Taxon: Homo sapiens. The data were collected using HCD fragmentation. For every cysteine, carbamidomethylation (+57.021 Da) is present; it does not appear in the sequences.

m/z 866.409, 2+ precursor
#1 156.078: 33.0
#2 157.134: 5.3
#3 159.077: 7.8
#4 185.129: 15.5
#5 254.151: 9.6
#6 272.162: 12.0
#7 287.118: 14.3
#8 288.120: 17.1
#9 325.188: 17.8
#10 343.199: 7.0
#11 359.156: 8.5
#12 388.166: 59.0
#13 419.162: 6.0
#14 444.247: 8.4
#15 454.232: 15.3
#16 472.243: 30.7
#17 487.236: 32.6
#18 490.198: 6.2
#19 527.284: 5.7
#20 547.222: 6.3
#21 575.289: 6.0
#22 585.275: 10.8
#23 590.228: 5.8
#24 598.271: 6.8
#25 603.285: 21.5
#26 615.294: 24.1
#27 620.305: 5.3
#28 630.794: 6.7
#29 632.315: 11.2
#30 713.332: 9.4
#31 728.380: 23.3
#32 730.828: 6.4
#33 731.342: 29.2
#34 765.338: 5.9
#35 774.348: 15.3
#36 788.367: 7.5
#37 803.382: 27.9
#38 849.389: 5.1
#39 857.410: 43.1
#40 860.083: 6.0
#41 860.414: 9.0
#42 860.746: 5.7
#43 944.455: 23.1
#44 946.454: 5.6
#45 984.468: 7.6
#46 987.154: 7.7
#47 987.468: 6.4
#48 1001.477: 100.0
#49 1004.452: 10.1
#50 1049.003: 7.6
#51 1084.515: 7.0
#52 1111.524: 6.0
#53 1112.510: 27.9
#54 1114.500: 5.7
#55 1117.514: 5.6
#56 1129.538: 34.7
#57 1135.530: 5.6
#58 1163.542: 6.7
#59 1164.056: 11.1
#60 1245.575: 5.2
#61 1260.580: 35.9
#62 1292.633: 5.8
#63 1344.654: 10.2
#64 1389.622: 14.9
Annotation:
156.078	y1 +H
287.118	y2 +M
388.166	y3 +T
487.236	y4 +V
615.294	y5 +Q
728.380	y6 +L
944.455	y8 +SE
1001.477	y9 +G
1129.538	y10 +Q
1260.580	y11 +M
630.794	y11(2+)
1389.622	y12 +E
730.828	y13(2+) +A
774.348	y14(2+) +S
185.129	b2 +LA
272.162	b3 +S
343.199	b4 +A
472.243	b5 +E
603.285	b6 +M
731.342	b7 +Q
788.367	b8 +G
1245.575	b12
1344.654	b13 +V
598.271	y5-NH3
1111.524	y10-H2O
1112.510	y10-NH3
765.338	y14-H2O(2+)
254.151	b3-H2O
325.188	b4-H2O
454.232	b5-H2O
585.275	b6-H2O
713.332	b7-H2O
157.134	a2
444.247	a5
575.289	a6
159.077	internal-AS
288.120	internal-SAE
359.156	internal-ASAE
419.162	internal-SAEM
Best candidate: LASAEMQGSELQVTMH [confident]
Intensity explained: 76%
Backbone bonds with an ion: 13 of 15
Measured neutral mass: 1730.803 Da